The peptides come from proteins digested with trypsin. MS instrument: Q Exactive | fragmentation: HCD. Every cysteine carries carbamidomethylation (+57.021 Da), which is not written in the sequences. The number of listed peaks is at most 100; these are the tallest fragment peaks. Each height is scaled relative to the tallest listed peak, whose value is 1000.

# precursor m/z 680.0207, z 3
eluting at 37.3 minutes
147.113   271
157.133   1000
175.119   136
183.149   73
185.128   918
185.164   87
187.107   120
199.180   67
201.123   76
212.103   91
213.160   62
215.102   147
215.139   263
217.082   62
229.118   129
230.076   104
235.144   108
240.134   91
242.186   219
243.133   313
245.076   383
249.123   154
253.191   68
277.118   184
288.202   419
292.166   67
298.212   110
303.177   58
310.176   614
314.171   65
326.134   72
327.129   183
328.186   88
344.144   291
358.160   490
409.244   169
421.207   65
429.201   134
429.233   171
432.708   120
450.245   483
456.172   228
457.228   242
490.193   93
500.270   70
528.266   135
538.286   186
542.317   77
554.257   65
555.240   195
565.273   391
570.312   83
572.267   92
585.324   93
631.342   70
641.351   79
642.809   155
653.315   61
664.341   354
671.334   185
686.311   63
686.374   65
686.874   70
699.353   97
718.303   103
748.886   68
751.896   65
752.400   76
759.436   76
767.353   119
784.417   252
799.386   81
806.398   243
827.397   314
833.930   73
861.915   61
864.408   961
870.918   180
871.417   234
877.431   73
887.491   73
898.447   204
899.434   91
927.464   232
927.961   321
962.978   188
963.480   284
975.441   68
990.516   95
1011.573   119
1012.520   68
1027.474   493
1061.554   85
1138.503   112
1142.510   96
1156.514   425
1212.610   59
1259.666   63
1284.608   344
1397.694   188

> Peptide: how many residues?
It contains 17 residues.

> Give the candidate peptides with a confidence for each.
LALEDVLKEYPNDEVYK
Reliability: 99%

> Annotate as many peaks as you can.
| m/z | ion |
|---|---|
| 157.13 | a2 |
| 864.41 | y7 |
| 185.13 | b2 |
| 310.18 | y2 |
| 1027.47 | y8 |
| 358.16 | internal-LED |
| 1156.51 | y9 |
| 245.08 | internal-ED |
| 1284.61 | y10 |
| 927.96 | y15^2+ M+1 |
| 243.13 | internal-LE |
| 344.14 | internal-EDV |
| 963.48 | y16^2+ M+1 |
| 147.11 | y1 |
| 215.14 | internal-LE-CO |
| 806.40 | y13^2+ |
| 457.23 | internal-LEDV |
| 871.42 | y14^2+ M+1 |
| 927.46 | y15^2+ |
| 456.17 | internal-PNDE |
| 242.19 | internal-LK |
| 555.24 | internal-PNDEV |
| 962.98 | y16^2+ |
| 1397.69 | y11 |
| 538.29 | y4 |
| 327.13 | internal-PND |
| 870.92 | y14^2+ |
| 409.24 | y3 |
| 642.81 | y10^2+ |
| 215.10 | internal-DV |
| 429.20 | internal-ALED |
| 229.12 | internal-EV |
| 187.11 | internal-DV-CO |
| 432.71 | y7^2+ |
| 767.35 | y6 |
| 1011.57 | b9 |
| 1138.50 | y9-H2O |
| 298.21 | b3 |
| 230.08 | internal-ND |
| 718.30 | internal-PNDEVY |
| 699.35 | y11^2+ |
| 490.19 | internal-YPND |
| 212.10 | internal-PN |
| 328.19 | internal-DVL |
| 185.16 | internal-VL-CO |
| 641.35 | b6 |
| 201.12 | internal-EV-CO |
| 326.13 | internal-EDV-H2O |
| 748.89 | y12^2+ |
| 292.17 | y2-H2O |
| 314.17 | internal-ALE |
| 421.21 | internal-KEY |
| 213.16 | internal-VL |
| 217.08 | internal-ED-CO |
| 653.32 | y5 |
| 861.92 | y14-H2O^2+ |

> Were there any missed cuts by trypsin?
1 missed: after K8.

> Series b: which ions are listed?
b2, b3, b6 and b9.

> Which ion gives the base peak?
The signal at m/z 157.133 is annotated a2: the first 2 residues (LA), charge 1+, minus CO.